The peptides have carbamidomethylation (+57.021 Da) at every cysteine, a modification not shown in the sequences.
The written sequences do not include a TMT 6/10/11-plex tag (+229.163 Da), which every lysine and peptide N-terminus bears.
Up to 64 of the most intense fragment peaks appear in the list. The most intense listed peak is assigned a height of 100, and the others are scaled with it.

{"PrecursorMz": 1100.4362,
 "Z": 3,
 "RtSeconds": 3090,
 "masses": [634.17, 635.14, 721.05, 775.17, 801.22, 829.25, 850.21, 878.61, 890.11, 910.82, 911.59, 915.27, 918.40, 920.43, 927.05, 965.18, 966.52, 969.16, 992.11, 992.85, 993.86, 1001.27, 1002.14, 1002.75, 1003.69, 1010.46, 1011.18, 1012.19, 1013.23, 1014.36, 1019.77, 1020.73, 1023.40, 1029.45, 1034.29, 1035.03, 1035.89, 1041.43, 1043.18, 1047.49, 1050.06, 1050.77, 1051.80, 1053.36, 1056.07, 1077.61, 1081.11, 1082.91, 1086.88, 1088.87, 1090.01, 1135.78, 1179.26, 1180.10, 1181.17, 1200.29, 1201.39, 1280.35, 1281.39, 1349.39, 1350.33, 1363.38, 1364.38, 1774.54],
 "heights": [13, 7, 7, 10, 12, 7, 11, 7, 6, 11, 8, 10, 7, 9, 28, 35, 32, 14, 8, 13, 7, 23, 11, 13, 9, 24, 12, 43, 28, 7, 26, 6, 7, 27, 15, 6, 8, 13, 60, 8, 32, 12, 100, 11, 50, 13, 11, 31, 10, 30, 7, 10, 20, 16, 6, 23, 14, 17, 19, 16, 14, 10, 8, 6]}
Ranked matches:
1. SGSMEEDVDTS[Phospho]PGGDYYTSPNS[Phospho]PTSSSR (prob. 75%)
2. SGSMEEDVDTSPGGDY[Phospho]YTSPNS[Phospho]PTSSSR (prob. 5%)
Too few site-determining ions to place the modification firmly.
Source protein: Nuclear factor 1 C-type (Nfic, P70255)
Protein's organism: Mus musculus
Peak labels for the first candidate: 634.17 is y6, 721.05 is b5, 801.22 is y7, 829.25 is y16-H3PO4(2+), 850.21 is b6, 915.27 is y8, 927.05 is y17(2+), 965.18 is b7, 969.16 is b16(2+), 1001.27 is y10-H3PO4 or b17-H3PO4(2+), 1010.46 is y18(2+), 1012.19 is y9, 1013.23 is y9 isotope, 1041.43 is b17-H2O(2+), 1050.06 is b17(2+), 1051.80 is b18-H3PO4(2+) or y19-H2O(2+), 1179.26 is b9, 1180.10 is b9 isotope, 1200.29 is y11, 1201.39 is y11 isotope, 1280.35 is b10, 1349.39 is b11-H3PO4, 1350.33 is b11-H3PO4 isotope, 1363.38 is y12, 1364.38 is y12 isotope

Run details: organism=Mus musculus. The sample: strain: Collaborative Cross strains (mixed in multiplex); material: liver; treatment: fasted 6 hours; extract: Fe-NTA phosphopeptide enrichment; multiplexed samples: male and female mice of 58 Collaborative Cross strains plus pooled reference. Protease: trypsin. The peptide ions were fragmented by CID. Fragment masses are of low resolution, good to about 0.5 m/z.